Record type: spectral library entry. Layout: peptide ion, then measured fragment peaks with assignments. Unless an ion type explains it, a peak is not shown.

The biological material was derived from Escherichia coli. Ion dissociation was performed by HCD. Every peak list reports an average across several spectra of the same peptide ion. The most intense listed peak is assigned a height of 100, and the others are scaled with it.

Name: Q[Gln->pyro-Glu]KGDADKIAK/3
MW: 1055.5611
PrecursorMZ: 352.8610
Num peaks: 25
129.102 100 y1-H2O
130.087 24 y1-NH3
147.113 28 y1
200.140 5 y2-H2O
201.124 5 y2-NH3
218.150 22 y2
221.655 4 y4-NH3++
222.124 5 b2-H2O
223.107 6 b2-NH3
230.169 4 y4++
240.134 9 b2
244.093 2 internal GDA
279.147 4 b3-H2O
297.155 5 b3
323.201 9 y6++
331.237 10 y3
346.857 2 prec-H2O+++
409.223 9 y8++
411.214 2 b8-H2O++
412.182 17 b4
459.329 5 y4
483.221 5 b5
574.358 4 y5
598.249 6 b6
726.341 4 b7
ID confidence: 99%

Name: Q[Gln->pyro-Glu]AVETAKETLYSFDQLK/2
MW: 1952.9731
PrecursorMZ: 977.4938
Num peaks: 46
136.076 31 immonium Y
147.113 38 y1
200.140 23 internal AK
229.117 35 internal VE
235.109 13 internal SF
254.150 39 a3
260.197 42 y2
282.146 58 b3
312.155 18 internal VET-H2O
330.167 14 internal VET
350.134 15 internal SFD
370.247 18 y3-H2O
371.231 26 y3-NH3
388.255 29 y3
411.188 31 b4
494.225 100 b5-H2O
503.284 27 y4
512.233 48 b5
565.262 58 b6-H2O
583.273 13 b6
650.361 35 y5
686.367 23 y11++
737.385 64 y6
772.408 23 y13++
822.399 16 b8-H2O
840.408 28 b8
841.422 19 b8 isotope
900.450 62 y7
923.457 19 b9-H2O
941.467 20 b9
968.484 39 prec-H2O++
968.992 55 prec-NH3++
1013.536 37 y8
1036.522 13 b10-H2O
1054.542 21 b10
1114.575 69 y9
1217.615 14 b11
1225.609 17 y10-H2O
1226.628 13 y10-H2O isotope
1243.625 86 y10
1286.637 21 b12-H2O
1304.660 14 b12
1371.720 57 y11
1442.755 31 y12
1543.799 17 y13
1566.729 23 b14
ID confidence: 99%

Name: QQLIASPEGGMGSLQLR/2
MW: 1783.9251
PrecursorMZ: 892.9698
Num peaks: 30
175.120 14 y1
199.182 8 internal LI-CO
227.175 6 internal LI
239.113 22 b2-H2O
240.097 30 b2-NH3
257.125 38 b2
284.125 16 internal PEG
288.203 6 y2
352.198 21 b3-H2O
353.181 63 b3-NH3
370.209 35 b3
465.285 19 b4-H2O
466.273 23 b4-NH3
536.318 8 b5-H2O
537.309 8 b5-NH3
572.793 6 y11++
616.314 8 y12++
623.347 8 b6-H2O
624.344 8 b6-NH3
787.415 7 y7-NH3
861.460 6 y8
883.957 45 prec-H2O++
918.478 26 y9
1047.531 6 y10
1144.579 100 y11
1231.613 65 y12
1284.625 6 y13-H2O
1302.651 68 y13
1415.740 24 y14
1528.832 19 y15
ID confidence: 99%

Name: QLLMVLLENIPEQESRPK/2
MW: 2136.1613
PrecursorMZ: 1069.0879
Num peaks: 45
147.113 5 y1
183.150 7 internal IP-CO
211.144 7 internal IP
214.155 12 a2
227.176 5 internal LL
228.135 4 internal NI
242.150 22 b2
244.165 5 y2
327.241 4 a3
337.224 6 b3-H2O
338.208 11 b3-NH3
355.235 34 b3
358.216 5 internal LLM
468.263 6 b4-H2O
469.248 14 b4-NH3
486.277 15 b4
487.297 11 y4
557.350 5 a5
568.318 19 b5-NH3
585.347 16 b5
616.341 5 y5
681.403 11 b6-NH3
698.428 13 b6
744.400 9 y6
940.545 5 b8
952.488 6 y8-H2O
953.476 7 y8-NH3
970.498 100 y8
1054.598 6 b9
1060.082 10 prec-H2O++
1060.582 21 prec-NH3++
1083.580 15 y9
1150.659 7 b10-NH3
1167.676 7 b10
1180.589 6 y10-NH3
1197.624 34 y10
1308.652 6 y11-H2O
1309.651 9 y11-NH3
1326.670 47 y11
1439.753 43 y12
1535.809 7 y13-NH3
1552.840 46 y13
1651.903 18 y14
1782.946 13 y15
1896.019 6 y16
ID confidence: 99%